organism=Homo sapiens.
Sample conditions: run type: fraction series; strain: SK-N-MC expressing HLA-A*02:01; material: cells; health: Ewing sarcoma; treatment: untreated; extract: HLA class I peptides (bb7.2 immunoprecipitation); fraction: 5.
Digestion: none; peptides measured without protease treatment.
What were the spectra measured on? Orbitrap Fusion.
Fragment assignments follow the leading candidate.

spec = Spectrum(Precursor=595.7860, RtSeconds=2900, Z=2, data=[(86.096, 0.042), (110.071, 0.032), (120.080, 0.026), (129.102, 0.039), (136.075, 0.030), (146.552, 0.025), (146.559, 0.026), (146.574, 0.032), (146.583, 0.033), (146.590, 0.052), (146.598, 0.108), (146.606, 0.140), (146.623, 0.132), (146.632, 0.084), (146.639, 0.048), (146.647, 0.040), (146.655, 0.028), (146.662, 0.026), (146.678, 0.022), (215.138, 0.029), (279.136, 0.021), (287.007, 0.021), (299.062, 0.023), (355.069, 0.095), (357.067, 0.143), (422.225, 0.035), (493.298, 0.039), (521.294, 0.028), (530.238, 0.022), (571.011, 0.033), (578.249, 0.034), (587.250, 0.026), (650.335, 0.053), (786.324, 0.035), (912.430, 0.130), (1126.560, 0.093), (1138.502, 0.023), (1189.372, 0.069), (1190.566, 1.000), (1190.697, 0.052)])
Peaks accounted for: 86.096 imm L/I | 110.071 imm H | 120.080 imm F | 215.138 y2-CH4SO | 279.136 y2 | 422.225 b3 | 493.298 a4 | 521.294 b4 | 530.238 b8²⁺ | 650.335 b5 | 912.430 b7 | 1190.566 parent
Proposed sequence: RQHVEFDM(ox)L, 90%
Mods: oxidation on M8
Chemical formula: C51H79N15O16S
Calculated monoisotopic mass: 1189.5550 Da
Precursor error: +2.1 ppm
Share of listed intensity explained: 49%
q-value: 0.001
Measured neutral mass: 1189.557 Da
Residues the ladder does not order: R1-H3, F6-D7